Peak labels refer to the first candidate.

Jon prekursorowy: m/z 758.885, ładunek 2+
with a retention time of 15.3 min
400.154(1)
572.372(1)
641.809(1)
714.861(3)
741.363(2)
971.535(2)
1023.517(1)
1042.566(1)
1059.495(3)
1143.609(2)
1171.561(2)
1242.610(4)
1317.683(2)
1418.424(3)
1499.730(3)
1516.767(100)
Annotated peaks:
  572.372 y5+
  971.535 y8+ +HDF
  1042.566 y9+ +A
  1143.609 y10+ +T
  1317.683 y12+ +SS
  1171.561 b11+
  1242.610 b12+ +A
  714.861 y13-NH3++
  1516.767 parent+
Candidate: AQSSTAHDFIIAQK
Confidence: fairly confident
Close rivals: -
Chemical formula: C66H105N19O22
Theoretical neutral mass: 1515.7682 Da
Intensity explained: 90%
Bond coverage: 7 of 13
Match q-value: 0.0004
From protein: Amidase domain-containing protein (PDIGIT_LOCUS12858, A0A9W4XT52)
Protein positions: 449-462
Protein's organism: Periconia digitata
Specificity: one end was not made by the enzyme
Residues the ladder does not order: A1-Q2, H7-F9, Q13-K14

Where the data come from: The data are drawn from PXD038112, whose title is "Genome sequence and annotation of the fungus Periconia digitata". The analysed material came from Periconia digitata. Conditions of this sample: strain: Y3 (CNCM I-4278); material: mycelium. Proteolysis: trypsin. Which instrument? timsTOF Pro.